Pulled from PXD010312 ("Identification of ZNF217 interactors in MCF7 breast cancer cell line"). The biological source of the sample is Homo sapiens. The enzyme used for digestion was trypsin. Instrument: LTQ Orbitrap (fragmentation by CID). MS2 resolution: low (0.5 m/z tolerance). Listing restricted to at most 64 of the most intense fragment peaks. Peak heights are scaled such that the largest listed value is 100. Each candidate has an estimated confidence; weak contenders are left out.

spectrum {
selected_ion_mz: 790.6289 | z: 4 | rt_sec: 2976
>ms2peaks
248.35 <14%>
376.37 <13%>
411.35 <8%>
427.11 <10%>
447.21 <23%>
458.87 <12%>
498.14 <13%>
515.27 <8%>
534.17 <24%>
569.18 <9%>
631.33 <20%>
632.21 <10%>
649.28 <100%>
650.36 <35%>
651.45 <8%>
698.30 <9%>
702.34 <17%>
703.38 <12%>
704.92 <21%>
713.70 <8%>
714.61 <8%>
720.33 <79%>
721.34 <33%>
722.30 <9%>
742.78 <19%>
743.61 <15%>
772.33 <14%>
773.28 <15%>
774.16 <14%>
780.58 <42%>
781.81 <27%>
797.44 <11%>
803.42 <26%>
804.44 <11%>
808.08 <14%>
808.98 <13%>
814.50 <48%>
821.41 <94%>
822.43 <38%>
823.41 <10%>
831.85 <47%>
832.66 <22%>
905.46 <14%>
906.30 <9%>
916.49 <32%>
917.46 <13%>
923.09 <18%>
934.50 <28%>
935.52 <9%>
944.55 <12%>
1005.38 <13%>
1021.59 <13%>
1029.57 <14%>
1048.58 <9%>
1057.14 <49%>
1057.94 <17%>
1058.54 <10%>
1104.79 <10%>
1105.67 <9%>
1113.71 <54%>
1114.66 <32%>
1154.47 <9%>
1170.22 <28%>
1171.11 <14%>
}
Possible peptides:
* [-17.0265]-QTDVAAEVKNDGKNQDTEDALLTADSAQTK (confidence 99%)
Chemical formula: C129H211N37O55; Calculated mass: 3158.4851 Da; Precursor mass error: +0.4 ppm
Peak labels: y6 (649.28), y8 (821.41), y7 (720.33), b21++ (1113.71), b20++ (1057.14), b22+++ (780.58), y8 13C (822.43), y6 13C (650.36), y7 13C (721.34), y9-H2O (916.49), b22++ (1170.22), y9 (934.50), y5 (534.17), y4 (447.21), y7-H2O (702.34), y10-H2O (1029.57), b5 (498.14), b19++ (1021.59), b8 (797.44), b4 (427.11), b7 (698.30), y9 13C (935.52), b11 (1154.47), b6 (569.18), y8++ (411.35)